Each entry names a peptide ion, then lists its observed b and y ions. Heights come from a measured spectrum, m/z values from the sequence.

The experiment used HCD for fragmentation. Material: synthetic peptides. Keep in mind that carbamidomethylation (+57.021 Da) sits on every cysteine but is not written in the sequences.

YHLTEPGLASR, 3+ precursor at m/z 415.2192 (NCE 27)
[175.119,25](y1)  [223.640,5](y4(2+))  [262.151,20](y2)  [300.677,60](y6(2+))
[301.130,32](b2)  [322.656,2](b5(2+))  [333.188,100](y3)  [371.182,2](b6(2+))
[399.693,2](b7(2+))  [414.214,25](b3)  [415.722,53](y8(2+))  [446.272,34](y4)
[503.294,72](y5)  [515.261,12](b4)  [600.346,28](y6)  [644.304,39](b5)
[798.378,25](b7)

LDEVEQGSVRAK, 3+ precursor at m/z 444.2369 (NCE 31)
[147.113,42](y1)  [229.118,49](b2)  [309.190,9](y6(2+))  [358.161,11](b3)
[437.741,22](y8(2+))  [487.275,31](y9(2+))  [551.796,32](y10(2+))  [609.310,100](y11(2+))
[617.373,45](y6)  [745.432,26](y7)  [874.474,25](y8)

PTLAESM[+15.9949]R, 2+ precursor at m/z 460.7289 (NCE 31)
[175.119,45](y1)  [199.108,81](b2)  [312.192,19](b3)  [383.229,11](b4)
[409.186,22](y3)  [538.229,26](y4)  [609.266,96](y5)  [722.350,100](y6)
[823.398,74](y7)

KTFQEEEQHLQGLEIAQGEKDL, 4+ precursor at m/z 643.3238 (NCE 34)
[132.102,71](y1)  [230.150,3](b2)  [247.129,4](y2)  [345.177,6](y6(2+))
[375.224,25](y3)  [380.695,3](y7(2+))  [504.266,4](y4)  [505.277,3](b4)
[561.288,47](y5)  [579.265,25](b9(2+))  [635.807,13](b10(2+))  [689.339,17](y18(3+))
[689.346,17](y6)  [699.836,38](b11(2+))  [728.347,66](b12(2+))  [760.384,25](y7)
[763.362,5](b6)  [784.889,39](b13(2+))  [813.731,4](b21(3+))  [849.410,100](b14(2+))
[873.468,5](y8)  [905.952,10](b15(2+))  [941.471,8](b16(2+))  [1020.463,8](b8)
[1270.606,4](b10)